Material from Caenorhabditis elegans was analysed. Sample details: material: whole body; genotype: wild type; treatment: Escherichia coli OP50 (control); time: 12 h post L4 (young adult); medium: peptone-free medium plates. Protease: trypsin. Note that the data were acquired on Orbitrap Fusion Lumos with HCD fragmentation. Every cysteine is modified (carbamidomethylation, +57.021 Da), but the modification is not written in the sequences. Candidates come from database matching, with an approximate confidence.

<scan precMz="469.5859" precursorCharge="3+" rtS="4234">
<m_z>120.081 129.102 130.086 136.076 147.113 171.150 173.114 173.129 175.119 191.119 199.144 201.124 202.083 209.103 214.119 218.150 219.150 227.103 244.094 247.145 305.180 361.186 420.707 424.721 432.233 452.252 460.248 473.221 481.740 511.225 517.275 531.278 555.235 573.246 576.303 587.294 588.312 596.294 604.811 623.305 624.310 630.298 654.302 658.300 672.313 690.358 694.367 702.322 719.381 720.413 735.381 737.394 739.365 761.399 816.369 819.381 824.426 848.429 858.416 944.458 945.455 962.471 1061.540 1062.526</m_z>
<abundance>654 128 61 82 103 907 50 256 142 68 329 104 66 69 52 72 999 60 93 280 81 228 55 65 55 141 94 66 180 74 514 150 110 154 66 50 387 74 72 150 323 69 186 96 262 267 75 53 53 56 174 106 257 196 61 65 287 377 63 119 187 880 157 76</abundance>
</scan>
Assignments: y1 +K = 147.113 | y2 +A = 218.150 | y3 +S = 305.180 | y4 +F = 452.252 | y6 +TH = 690.358 | y7 +A = 761.399 | y8 +S = 848.429 | y8++ = 424.721 | y9 +N = 962.471 | y9++ = 481.740 | y10 +V = 1061.540 | y10++ = 531.278 | y11++ +F = 604.811 | b2 +VV = 199.144 | y1-H2O = 129.102 | y1-NH3 = 130.086 | y2-NH3 = 201.124 | y9-H2O = 944.458 | y9-NH3 = 945.455 | y9-NH3++ = 473.221 | y11-NH3++ = 596.294 | a2 = 171.150 | internal NS = 202.083 | internal VN = 214.119 | internal VF-CO = 219.150 | internal VF = 247.145 | internal FVN = 361.186 | immonium F = 120.081
Top candidate: VVFVNSATHFSAK
Match probability: 99%
Modified residues: none | Elemental formula: C65H99N17O18 | Intensity explained: 59% | From protein: ER membrane protein complex subunit 1 (emc-1, H2L0C0) | Protein positions: 314-326 | Taxon: Caenorhabditis elegans | Observed mass: 1405.736 Da